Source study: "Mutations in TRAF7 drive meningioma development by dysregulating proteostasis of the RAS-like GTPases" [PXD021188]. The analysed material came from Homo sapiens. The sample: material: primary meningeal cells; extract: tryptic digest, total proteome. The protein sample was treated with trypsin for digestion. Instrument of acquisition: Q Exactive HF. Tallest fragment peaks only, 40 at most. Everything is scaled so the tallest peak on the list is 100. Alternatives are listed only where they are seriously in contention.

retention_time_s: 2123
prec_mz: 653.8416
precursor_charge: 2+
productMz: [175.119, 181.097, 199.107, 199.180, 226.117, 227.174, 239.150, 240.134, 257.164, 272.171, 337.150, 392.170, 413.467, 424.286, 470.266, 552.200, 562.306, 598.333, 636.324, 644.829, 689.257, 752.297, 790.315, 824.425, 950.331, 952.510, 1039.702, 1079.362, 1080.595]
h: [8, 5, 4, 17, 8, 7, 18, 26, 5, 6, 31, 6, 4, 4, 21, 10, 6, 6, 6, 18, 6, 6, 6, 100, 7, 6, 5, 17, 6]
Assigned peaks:
- 175.119: y1
- 272.171: y2
- 470.266: y4
- 598.333: y5
- 824.425: y7
- 952.510: y8
- 1080.595: y9
- 337.150: b3-H2O
- 562.306: b5-H2O
- 199.107: a2
- 644.829: precursor-H2O 2+
- 226.117: internal PQ
Best match: EPQKPEQPTPR
Confidence: 0.99
Molecular formula: C56H91N17O19
Monoisotopic mass: 1305.6677 Da
Matched intensity: 59%
Observed mass: 1305.669 Da